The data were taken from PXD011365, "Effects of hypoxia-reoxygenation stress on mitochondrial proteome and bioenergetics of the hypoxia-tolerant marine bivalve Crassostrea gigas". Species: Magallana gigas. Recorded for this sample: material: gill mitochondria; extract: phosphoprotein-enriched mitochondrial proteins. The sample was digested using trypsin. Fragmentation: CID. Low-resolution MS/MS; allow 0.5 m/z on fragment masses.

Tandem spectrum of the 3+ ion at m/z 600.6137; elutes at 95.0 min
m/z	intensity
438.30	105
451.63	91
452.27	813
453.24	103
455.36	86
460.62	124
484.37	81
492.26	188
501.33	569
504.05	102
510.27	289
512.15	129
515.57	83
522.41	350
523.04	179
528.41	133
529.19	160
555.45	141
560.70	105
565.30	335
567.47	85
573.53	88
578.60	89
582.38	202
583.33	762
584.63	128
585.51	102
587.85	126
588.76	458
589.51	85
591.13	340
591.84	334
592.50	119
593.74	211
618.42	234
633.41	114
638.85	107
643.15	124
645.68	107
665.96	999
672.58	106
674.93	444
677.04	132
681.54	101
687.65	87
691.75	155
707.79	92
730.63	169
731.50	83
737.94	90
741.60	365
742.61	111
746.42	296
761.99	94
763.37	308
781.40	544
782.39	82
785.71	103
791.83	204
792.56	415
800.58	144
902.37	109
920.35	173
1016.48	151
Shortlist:
1) C(+71.04)FVAPDDTVDTIYNR - 0.70
Observed mass: 1798.819 Da
What each peak is: 665.96 [b12-18(2+)]; 452.27 [y3]; 501.33 [b9-18(2+)]; 781.40 [y6]; 674.93 [b12(2+)]; 565.30 [y4]; 510.27 [b9(2+)]; 618.42 [b11(2+)]; 492.26 [b4]; 920.35 [b8]; 902.37 [b8-18]; 453.24 [y3 M+1]; 782.39 [y6 M+1]